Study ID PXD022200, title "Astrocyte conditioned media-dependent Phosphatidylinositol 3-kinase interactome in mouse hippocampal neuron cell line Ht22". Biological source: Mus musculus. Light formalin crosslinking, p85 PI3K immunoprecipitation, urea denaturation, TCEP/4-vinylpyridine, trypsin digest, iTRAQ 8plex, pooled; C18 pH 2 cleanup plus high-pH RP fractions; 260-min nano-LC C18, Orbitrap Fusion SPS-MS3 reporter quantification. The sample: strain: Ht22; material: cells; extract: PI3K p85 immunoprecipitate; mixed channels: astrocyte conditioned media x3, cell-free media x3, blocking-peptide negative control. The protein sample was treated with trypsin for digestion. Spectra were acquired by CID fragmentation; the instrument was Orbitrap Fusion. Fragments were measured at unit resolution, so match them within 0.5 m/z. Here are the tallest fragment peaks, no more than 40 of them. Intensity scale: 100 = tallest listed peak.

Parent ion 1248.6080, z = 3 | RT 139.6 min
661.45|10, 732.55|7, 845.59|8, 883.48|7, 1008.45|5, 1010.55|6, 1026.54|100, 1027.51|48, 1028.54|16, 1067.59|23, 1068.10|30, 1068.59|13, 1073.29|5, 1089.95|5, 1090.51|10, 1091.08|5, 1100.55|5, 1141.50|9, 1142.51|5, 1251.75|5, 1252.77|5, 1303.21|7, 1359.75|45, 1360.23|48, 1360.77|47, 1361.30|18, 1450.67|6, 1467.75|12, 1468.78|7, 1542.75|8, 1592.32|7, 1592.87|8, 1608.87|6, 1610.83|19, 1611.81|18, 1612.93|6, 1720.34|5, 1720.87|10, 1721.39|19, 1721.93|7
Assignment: [iTRAQ8plex]-GSLVALGFSDGQEARPEDIGWLN[Deamidated]GYNETTGER
Est. probability: 90%
Also possible: none
PTMs: an iTRAQ 8-plex tag on the N-terminus and deamidation on N23
Monoisotopic mass: 3742.8018 Da
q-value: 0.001
From protein: Phosphatidylinositol 3-kinase regulatory subunit alpha (Pik3r1, P26450)
Measured neutral mass: 3742.802 Da
Residues the ladder does not order: G1-V4, G7-D10, G11-E13, A14-D18, I19-L22, G24-G30, E31-R32
Peak assignments: 661.45 b4, 732.55 b5, 845.59 b6, 1008.45 y9-H2O, 1026.54 y9, 1027.51 y9 iso1, 1067.59 b18++, 1089.95 y19++, 1141.50 y10, 1142.51 y10 iso1, 1251.75 b10, 1359.75 b23++, 1592.87 y14-H2O, 1608.87 a14, 1610.83 y14, 1611.81 y14 iso1, 1720.87 b30++